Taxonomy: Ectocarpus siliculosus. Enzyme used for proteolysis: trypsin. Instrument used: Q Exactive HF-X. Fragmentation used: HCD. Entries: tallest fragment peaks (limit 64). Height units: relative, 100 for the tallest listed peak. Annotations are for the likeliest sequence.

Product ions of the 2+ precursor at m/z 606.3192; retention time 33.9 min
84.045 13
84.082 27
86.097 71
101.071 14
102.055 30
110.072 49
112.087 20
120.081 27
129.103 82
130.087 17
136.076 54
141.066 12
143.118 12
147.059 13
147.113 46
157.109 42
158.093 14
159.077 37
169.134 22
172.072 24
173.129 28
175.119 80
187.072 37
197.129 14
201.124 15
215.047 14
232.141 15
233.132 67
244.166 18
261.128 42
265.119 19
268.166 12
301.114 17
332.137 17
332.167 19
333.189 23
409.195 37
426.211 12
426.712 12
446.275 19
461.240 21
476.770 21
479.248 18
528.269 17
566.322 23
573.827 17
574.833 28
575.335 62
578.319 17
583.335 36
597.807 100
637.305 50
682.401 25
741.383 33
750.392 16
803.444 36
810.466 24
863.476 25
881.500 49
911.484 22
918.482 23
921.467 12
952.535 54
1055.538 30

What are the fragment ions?
175.119,y1 +R
575.335,y4 +LIC(+71.04)
803.444,y6 +LD
918.482,y7 +D
1055.538,y8 +H
528.269,y8++
409.195,b3 +RHD
637.305,b5 +LD
750.392,b6 +L
863.476,b7 +I
157.109,y1-H2O
158.093,y1-NH3
332.137,y2-NH3
597.807,parent-NH3++
86.097,imm L/I
110.072,imm H
112.087,imm R-NH3

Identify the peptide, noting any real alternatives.
RHDLDLIC(+71.04)R
ID confidence: 90%
Alternative assignments: none

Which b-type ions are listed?
b3, b5, b6 and b7.

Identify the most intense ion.
Ion: parent-NH3++. m/z: 597.807. Corresponds to the whole peptide after loss of ammonia.

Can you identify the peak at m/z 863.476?
The peak at m/z 863.476 is assigned to b7, which represents the first 7 residues (RHDLDLI), charge 1+.